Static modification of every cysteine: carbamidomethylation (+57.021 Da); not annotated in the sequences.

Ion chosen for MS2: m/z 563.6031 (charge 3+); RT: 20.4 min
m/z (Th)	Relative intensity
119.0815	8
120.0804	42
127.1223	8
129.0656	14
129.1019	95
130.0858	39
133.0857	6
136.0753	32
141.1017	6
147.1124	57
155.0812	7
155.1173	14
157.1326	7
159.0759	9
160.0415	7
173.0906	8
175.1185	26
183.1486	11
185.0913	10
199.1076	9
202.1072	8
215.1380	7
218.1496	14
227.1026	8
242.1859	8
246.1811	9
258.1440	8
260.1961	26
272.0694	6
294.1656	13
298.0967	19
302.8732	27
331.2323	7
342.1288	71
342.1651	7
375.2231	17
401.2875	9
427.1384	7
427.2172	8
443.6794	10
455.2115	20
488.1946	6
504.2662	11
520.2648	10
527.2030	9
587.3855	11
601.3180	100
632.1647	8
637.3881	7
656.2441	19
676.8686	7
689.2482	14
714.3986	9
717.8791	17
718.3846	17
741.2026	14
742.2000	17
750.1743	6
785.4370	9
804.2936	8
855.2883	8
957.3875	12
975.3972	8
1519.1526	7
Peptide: TQCHEFTALPEDLK
ID confidence: secure
Modifications: only the fixed ones | Formula: C73H113N19O25S | Taxon: Mus musculus | Observed mass: 1687.787 Da
Fragment assignments: y1 (147.1124), y2 (260.1961), y3 (375.2231), y4 (504.2662), y5 (601.3180), y6 (714.3986), y7 (785.4370), b4 (527.2030), b5 (656.2441), b8 (975.3972), y1-18 (129.1019), y1-17 (130.0858), y2-18 (242.1859), b7-18^2+ (443.6794), b8-18 (957.3875), int. PED (342.1288), int. CHE (427.1384), int. LPED (455.2115), immonium F (120.0804)

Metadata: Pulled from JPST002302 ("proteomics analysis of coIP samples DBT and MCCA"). The material is from Mus musculus. Sample details: genotype: wild type; treatment: IgG control pull-down. Digested with trypsin. Mass spectrometer Q Exactive, fragmentation HCD.